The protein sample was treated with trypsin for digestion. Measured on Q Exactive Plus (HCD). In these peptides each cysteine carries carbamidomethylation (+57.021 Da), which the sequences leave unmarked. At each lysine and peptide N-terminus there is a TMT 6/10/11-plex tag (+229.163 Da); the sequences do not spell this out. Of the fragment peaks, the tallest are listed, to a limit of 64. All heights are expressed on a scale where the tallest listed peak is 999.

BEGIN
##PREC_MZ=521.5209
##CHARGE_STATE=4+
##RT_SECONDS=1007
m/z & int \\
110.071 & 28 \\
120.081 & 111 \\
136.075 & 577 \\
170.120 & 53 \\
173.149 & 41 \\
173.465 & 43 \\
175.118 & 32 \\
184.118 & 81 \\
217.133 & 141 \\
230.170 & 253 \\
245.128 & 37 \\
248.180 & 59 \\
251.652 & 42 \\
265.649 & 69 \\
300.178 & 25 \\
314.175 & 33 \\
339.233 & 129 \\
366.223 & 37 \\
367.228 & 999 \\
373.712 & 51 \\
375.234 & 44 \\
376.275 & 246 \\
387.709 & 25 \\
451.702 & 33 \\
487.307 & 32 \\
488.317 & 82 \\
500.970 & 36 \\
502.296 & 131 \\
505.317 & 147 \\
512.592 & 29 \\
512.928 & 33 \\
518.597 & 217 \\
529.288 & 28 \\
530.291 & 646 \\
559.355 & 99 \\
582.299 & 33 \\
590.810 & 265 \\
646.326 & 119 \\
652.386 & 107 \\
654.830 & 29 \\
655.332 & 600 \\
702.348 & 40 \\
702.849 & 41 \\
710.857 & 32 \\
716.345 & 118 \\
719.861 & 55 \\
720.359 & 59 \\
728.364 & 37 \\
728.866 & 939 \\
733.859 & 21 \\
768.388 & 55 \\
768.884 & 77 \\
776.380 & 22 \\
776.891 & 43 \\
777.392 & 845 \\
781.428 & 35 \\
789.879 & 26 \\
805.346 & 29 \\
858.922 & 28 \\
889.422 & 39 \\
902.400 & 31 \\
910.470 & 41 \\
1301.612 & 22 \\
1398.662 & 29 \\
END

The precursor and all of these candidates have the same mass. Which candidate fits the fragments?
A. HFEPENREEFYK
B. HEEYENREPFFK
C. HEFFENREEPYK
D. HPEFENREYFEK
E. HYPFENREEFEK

HYPFENREEFEK, listed as E. Matched b and y fragment ions: 4 for A, 4 for B, 4 for C, 8 for D and 19 for E.

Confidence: secure, 99%
Marked peaks: 376.275 -> y1 | 505.317 -> y2 | 652.386 -> y3 | 781.428 -> y4 | 910.470 -> y5 | 590.810 -> y7^2+ | 655.332 -> y8^2+ | 728.866 -> y9^2+ | 777.392 -> y10^2+ | 518.597 -> y10^3+ | 858.922 -> y11^2+ | 367.228 -> b1 | 184.118 -> b1^2+ | 530.291 -> b2 | 265.649 -> b2^2+ | 314.175 -> b3^2+ | 387.709 -> b4^2+ | 716.345 -> b9^2+ | 789.879 -> b10^2+ | 487.307 -> y2-H2O | 582.299 -> y7-NH3^2+ | 646.326 -> y8-H2O^2+ | 719.861 -> y9-H2O^2+ | 720.359 -> y9-NH3^2+ | 768.388 -> y10-H2O^2+ | 768.884 -> y10-NH3^2+ | 339.233 -> a1 | 502.296 -> a2 | 217.133 -> PF-CO internal | 245.128 -> PF internal | 110.071 -> imm(H) | 120.081 -> imm(F) | 136.075 -> imm(Y) | 230.170 -> tag ion